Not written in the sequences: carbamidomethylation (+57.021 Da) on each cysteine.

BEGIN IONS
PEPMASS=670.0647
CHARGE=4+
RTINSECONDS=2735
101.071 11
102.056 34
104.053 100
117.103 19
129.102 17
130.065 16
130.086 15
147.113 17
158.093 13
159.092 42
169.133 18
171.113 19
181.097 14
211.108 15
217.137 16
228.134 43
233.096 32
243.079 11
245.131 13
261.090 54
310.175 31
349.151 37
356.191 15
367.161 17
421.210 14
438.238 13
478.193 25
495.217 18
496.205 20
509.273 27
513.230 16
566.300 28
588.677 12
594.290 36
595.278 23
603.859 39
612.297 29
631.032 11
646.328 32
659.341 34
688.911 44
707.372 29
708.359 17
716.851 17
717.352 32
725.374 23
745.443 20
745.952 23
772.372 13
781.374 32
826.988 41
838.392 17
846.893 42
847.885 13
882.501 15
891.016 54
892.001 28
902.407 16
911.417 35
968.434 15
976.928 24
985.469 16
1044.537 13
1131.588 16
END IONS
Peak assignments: 101.07 is a1, 102.06 is immonium E, 104.05 is immonium M, 129.10 is y1-H2O, 130.09 is y1-NH3, 147.11 is y1, 158.09 is a2, 159.09 is immonium W, 211.11 is y3-NH3²⁺, 217.14 is int. LM-CO, 233.10 is int. ME-CO, 243.08 is int. ME-H2O, 245.13 is int. LM, 261.09 is int. ME, 310.18 is y2, 367.16 is b4-NH3, 421.21 is y3-NH3, 438.24 is y3, 495.22 is b5-H2O, 496.21 is b5-NH3, 509.27 is y4, 513.23 is b5, 566.30 is y10²⁺, 594.29 is b6-H2O, 595.28 is b6-NH3, 612.30 is b6, 646.33 is y5, 659.34 is y11²⁺, 707.37 is b7-H2O, 708.36 is b7-NH3, 716.85 is y12²⁺, 725.37 is b7, 772.37 is y13-H2O²⁺, 781.37 is y13²⁺, 838.39 is y14-NH3²⁺, 846.89 is y14²⁺, 902.41 is y15-H2O²⁺, 911.42 is y15²⁺, 968.43 is b9-NH3, 976.93 is y16²⁺, 985.47 is b9, 1131.59 is y10
Sequence: QGPTEVLMEMEDWSGNKVHAQYK, probability 0.99
Elemental formula: C116H177N31O38S2 | Mass error: -0.6 ppm | Intensity explained: 65% | Residues whose order the peaks leave open: Q1-E5, S14-V18

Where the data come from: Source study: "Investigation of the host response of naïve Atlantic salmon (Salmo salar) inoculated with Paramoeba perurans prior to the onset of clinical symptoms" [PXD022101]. The sample under study is from Salmo salar. Sample details: material: blood serum. The protease here was trypsin. Instrument: Q Exactive; fragmentation: HCD.